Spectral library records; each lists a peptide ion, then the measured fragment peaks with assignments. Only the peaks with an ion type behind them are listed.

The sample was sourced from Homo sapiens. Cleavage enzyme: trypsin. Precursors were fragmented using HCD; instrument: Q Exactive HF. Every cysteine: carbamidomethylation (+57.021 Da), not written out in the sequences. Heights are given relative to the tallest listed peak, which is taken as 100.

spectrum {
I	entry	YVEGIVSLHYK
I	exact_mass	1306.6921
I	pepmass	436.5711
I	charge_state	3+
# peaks
102.055   3 = imm. E,
110.071   13 = imm. H,
129.102   12 = y1-H2O+,
130.087   3 = y1-NH3+,
136.076   100 = imm. Y,
147.112   8 = y1+,
169.061   3 = internal EG-H2O,
187.071   9 = internal EG,
201.123   10 = internal SL,
229.117   8 = internal VE,
235.144   49 = a2+,
263.138   9 = b2+,
286.140   4 = internal VEG,
301.129   7 = internal HY,
310.176   10 = y2+,
338.181   11 = internal SLH,
447.235   12 = y3+,
560.318   3 = y4+,
647.354   30 = y5+,
746.423   19 = y6+,
916.513   6 = y8+
}
Probability correct: 99%

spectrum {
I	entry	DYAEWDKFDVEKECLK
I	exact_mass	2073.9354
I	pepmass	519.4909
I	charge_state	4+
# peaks
147.113   12 = y1+,
159.092   28 = imm. W,
251.103   100 = a2+,
279.097   5 = b2+,
420.227   9 = y3+,
549.272   13 = y4+,
648.340   9 = y10++,
677.365   13 = y5+,
798.892   13 = y12++,
806.406   16 = y6+,
905.479   5 = y7+,
1020.501   8 = y8+,
1167.562   7 = y9+
}
Probability correct: 99%

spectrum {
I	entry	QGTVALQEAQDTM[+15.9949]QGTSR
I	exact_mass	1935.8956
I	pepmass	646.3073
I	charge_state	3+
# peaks
175.120   80 = y1+,
201.123   29 = internal TV,
242.149   27 = internal LQ,
258.108   30 = internal QE,
262.151   37 = y2+,
269.124   42 = b3-H2O+,
284.198   34 = internal VAL,
313.186   35 = internal ALQ,
368.194   26 = b4-H2O+,
369.179   76 = b4-NH3+,
420.222   100 = y4+,
439.231   78 = b5-H2O+,
440.214   61 = b5-NH3+,
457.242   28 = b5+,
548.281   90 = y5+,
552.316   63 = b6-H2O+,
631.316   50 = y6-CH4SO+,
680.371   28 = b7-H2O+,
695.319   72 = y6+,
732.367   82 = y7-CH4SO+,
796.366   57 = y7+,
847.392   88 = y8-CH4SO+,
911.392   80 = y8+,
975.459   59 = y9-CH4SO+,
1039.449   52 = y9+
}
Probability correct: 99%

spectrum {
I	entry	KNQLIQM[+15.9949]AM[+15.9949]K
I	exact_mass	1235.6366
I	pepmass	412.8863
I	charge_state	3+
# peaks
86.097   100 = imm. L/I,
101.072   6 = imm. Q,
129.103   33 = y1-H2O+,
130.087   16 = y1-NH3+,
147.113   21 = y1+,
371.204   4 = b3+,
467.263   4 = b4-NH3+,
484.290   16 = b4+,
512.225   3 = y4+,
623.255   4 = y5-NH3+,
640.273   4 = y5+
}
Probability correct: 99%